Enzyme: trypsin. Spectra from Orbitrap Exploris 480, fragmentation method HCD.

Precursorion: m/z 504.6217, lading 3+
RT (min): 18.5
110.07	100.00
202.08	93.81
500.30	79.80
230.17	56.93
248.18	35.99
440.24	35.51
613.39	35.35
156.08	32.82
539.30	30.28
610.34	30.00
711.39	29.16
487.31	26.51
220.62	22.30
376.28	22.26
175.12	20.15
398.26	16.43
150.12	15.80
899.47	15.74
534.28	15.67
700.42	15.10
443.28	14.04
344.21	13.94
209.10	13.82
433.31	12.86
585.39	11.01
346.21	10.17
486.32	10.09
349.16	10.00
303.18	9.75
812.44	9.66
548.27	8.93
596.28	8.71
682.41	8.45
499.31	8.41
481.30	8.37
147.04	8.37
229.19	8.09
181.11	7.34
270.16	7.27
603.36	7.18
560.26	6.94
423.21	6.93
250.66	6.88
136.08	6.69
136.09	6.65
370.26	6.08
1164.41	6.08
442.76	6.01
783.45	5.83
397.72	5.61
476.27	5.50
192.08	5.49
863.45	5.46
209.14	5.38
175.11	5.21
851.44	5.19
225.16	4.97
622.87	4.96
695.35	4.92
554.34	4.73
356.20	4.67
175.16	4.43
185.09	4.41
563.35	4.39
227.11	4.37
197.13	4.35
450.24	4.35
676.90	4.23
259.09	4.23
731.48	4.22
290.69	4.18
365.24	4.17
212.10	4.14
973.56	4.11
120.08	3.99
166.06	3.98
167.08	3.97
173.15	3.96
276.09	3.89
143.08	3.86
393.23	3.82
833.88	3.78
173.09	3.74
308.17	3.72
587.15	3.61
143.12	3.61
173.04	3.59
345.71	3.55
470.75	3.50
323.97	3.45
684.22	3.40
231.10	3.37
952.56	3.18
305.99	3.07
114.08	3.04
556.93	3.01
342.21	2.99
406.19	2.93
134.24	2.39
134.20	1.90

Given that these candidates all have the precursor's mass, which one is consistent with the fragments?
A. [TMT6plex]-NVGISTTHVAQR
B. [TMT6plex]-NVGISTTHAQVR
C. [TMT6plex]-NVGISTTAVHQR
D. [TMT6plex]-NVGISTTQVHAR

C - [TMT6plex]-NVGISTTAVHQR.

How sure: 0.99
Labelled peaks:
110.07  imm(H)
173.09  internal TA
175.12  y1
220.62  y3(2+)
230.17  cleaved tag
270.16  y4(2+)
303.18  y2
308.17  internal AVH
344.21  b1
356.20  y6(2+)
423.21  y3-NH3
440.24  y3
443.28  b2
450.24  y8(2+)
500.30  b3
539.30  y4
585.39  a4
610.34  y5
613.39  b4
682.41  b5-H2O
700.42  b5
711.39  y6
783.45  b6-H2O
812.44  y7
899.47  y8
973.56  b8